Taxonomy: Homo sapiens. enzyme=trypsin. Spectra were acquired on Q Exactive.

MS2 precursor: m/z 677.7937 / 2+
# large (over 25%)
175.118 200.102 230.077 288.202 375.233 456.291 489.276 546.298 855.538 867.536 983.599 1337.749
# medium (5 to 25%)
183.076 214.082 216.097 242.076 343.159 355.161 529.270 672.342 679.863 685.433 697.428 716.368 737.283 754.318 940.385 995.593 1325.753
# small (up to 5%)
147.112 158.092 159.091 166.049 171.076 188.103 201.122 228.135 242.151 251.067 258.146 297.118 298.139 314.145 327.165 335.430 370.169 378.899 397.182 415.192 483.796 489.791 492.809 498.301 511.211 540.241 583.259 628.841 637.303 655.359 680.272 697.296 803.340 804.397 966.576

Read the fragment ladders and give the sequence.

Neutral precursor mass: 1353.573 Da, from m/z 677.7937 at charge 2+.

y ions, from the C-terminus, starting at water plus a proton (19.018):
y1 175.118: +156.100 = R
y2 288.202: +113.084 = L/I
y3 375.233: +87.031 = S
y4 489.276: +114.043 = N
y5 546.298: +57.022 = G
y6 697.296: +150.998 = C(+47.98)
y7 754.318: +57.022 = G
y8 940.385: +186.067 = W
Delta (MH+ - last y): 414.20 = a gap (residues unknown)

b-ion series, N-terminus onward, starting at 1.007 (a proton):
b2 200.102: +199.095 = perhaps A + Q (order unknown)
b3 314.145: +114.043 = N
b4 415.192: +101.047 = T

Together the steps give <gap 199.095>NTWGC[Trioxidation]GNSLR, with each open stretch written as its mass. I and L are not distinguished.

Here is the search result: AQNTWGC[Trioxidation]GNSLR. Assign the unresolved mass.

199.095 = AQ (calculated 199.096)
The whole peptide comes to 1353.573 Da, against 1353.573 measured.

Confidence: 90%
Annotated peaks:
158.092: y1-NH3
159.091: imm(W)
175.118: y1
183.076: b2-NH3
188.103: internal NT-CO
200.102: b2
201.122: internal SL
216.097: internal NT
288.202: y2
297.118: b3-NH3
314.145: b3
375.233: y3
397.182: b4-H2O
415.192: b4
489.276: y4
529.270: y5-NH3
546.298: y5
583.259: b5-H2O
680.272: y6-NH3
697.296: y6
737.283: y7-NH3
754.318: y7
940.385: y8